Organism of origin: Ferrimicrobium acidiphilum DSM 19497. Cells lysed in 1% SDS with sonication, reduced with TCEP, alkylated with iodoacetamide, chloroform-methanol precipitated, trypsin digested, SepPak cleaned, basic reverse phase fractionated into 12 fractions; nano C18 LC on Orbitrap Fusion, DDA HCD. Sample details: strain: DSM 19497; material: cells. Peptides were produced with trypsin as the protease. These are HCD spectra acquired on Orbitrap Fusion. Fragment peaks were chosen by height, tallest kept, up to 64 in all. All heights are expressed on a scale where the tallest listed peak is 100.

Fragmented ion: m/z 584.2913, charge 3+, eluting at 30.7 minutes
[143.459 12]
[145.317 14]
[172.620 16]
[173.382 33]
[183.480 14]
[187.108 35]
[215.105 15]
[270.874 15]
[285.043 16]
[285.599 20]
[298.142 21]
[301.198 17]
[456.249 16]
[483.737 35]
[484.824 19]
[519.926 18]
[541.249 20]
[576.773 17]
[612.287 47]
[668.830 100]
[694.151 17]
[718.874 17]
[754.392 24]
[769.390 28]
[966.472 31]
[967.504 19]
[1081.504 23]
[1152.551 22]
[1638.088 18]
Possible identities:
#1 DVTVLAADPDHAQ(deam)EIR (85%)
Calculated mass: 1749.8533 Da; Mass error: -0.7 ppm; Intensity explained: 56%; Bonds covered: 7 of 15; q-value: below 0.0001; Protein: NAD-dependent malic enzyme (FEAC_09470, A0A0D8FVD9); Organism: Ferrimicrobium acidiphilum
Fragment matches: y12²⁺ (668.83) | y11²⁺ (612.29) | a2 (187.11) | y8²⁺ (483.74) | y8 (966.47) | y6 (754.39) | y9 (1081.50) | y10 (1152.55) | b3-H2O (298.14) | y9²⁺ (541.25) | y10²⁺ (576.77) | b2 (215.11)